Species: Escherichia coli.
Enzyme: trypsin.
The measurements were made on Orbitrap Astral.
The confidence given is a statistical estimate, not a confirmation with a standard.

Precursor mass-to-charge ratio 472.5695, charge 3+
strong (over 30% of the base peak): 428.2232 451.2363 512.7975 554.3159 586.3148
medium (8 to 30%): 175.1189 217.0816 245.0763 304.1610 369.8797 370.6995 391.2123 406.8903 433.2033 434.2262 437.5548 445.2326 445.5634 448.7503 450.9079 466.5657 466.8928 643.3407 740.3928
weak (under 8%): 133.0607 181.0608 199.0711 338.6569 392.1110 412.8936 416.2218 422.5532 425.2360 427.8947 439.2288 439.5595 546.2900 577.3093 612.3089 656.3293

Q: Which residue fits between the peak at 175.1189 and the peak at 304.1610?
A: For a gap of 129.0421, the match is glutamate (E), with residue mass 129.0426.

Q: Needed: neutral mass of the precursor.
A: 1414.687 Da, the result of (m/z minus 1.00728) times 3.

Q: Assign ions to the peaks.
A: 175.12: y1; 217.08: a2; 245.08: b2; 304.16: y2; 338.66: b5++; 370.70: y6++; 391.21: y9+++; 392.11: b3; 433.20: y3; 434.23: y10+++; 448.75: y7++; 451.24: p-CH4SO+++; 466.57: p-H2O+++; 466.89: p-NH3+++; 512.80: y8++; 546.29: y4; 554.32: y9-CH4SO++; 577.31: y9-H2O++; 586.31: y9++; 612.31: b5-CH4SO; 643.34: y5; 740.39: y6

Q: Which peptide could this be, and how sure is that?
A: DQ[Deamidated]M[Oxidation]KRPPLEER (98%)